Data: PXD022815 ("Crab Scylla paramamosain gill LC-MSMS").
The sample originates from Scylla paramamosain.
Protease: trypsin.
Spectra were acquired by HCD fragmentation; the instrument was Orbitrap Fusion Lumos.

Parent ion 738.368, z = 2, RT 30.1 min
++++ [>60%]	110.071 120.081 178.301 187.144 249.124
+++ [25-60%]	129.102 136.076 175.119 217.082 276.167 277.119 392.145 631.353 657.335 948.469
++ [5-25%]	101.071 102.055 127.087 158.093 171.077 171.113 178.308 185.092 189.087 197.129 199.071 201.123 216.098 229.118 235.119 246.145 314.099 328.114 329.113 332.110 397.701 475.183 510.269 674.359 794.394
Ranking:
#1 TIPTDGPHFAYTR - almost certain, 99%
PTMs: none
Elemental formula: C67H98N18O20
Theoretical neutral mass: 1474.7205 Da
Explained intensity: 52%
Bonds covered: 6 of 12
From protein: aldehyde dehydrogenase (NAD(+)) (O3P69_009466, A0AAW0SVM7)
Position in protein: 166-178
Organism: Scylla paramamosain
Neutral mass: 1474.721 Da
Residues whose order the peaks leave open: T1-D5, G6-P7, A10-Y11
Annotation:
mz,ion
175.119,y1
276.167,y2
510.269,y4
657.335,y5
794.394,y6
397.701,y6++
948.469,y8
158.093,y1-NH3
197.129,b2-H2O
187.144,a2
189.087,internal-TD-CO
199.071,internal-TD-H2O
217.082,internal-TD
235.119,internal-PH
110.071,H immonium
120.081,F immonium
136.076,Y immonium